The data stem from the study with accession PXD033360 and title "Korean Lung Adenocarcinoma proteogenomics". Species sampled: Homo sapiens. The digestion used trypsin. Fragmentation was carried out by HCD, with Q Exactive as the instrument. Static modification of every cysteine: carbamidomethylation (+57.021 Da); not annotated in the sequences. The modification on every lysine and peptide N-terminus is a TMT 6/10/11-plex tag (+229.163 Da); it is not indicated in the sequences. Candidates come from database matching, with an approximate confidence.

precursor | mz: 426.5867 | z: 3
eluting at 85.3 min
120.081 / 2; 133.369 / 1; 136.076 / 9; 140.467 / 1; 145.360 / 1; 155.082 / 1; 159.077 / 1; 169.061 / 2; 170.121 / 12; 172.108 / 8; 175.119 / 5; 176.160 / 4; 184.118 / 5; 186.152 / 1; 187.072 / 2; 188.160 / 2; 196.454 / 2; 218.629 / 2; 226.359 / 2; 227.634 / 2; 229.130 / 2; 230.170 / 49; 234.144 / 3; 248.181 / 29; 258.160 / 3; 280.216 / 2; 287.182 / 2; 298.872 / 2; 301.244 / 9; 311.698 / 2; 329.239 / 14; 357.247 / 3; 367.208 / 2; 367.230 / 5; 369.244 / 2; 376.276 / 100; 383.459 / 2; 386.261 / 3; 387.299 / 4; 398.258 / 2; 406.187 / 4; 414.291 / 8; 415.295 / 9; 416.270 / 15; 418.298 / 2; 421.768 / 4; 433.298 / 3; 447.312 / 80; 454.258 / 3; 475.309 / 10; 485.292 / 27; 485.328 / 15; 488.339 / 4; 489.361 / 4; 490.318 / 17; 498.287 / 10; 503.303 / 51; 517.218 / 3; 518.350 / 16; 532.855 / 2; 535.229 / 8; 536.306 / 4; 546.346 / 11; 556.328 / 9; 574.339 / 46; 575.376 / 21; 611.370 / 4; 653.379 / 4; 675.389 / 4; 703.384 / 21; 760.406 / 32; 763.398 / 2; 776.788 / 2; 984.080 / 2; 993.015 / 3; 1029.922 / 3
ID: VSSAEGAAK
Confidence: high
Runners-up: none
Theoretical neutral mass: 1276.7393 Da
Error: -0.8 ppm
Intensity explained: 68%
Backbone bonds with an ion: 8 of 8
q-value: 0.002
Source protein: Non-histone chromosomal protein HMG-14 (HMGN1, P05114)
Order taken from the database: none
Fragment annotation:
ion	m/z
y1	376.276
y2	447.312
y3	518.350
y4	575.376
b1	329.239
b2	416.270
b3	503.303
b4	574.339
b5	703.384
b6	760.406
b2-H2O	398.258
b3-H2O	485.292
b4-H2O	556.328
a1	301.244
a3	475.309
a4	546.346
a5	675.389
internal SA	159.077
internal EG-H2O	169.061
internal EG	187.072
intact tag	230.170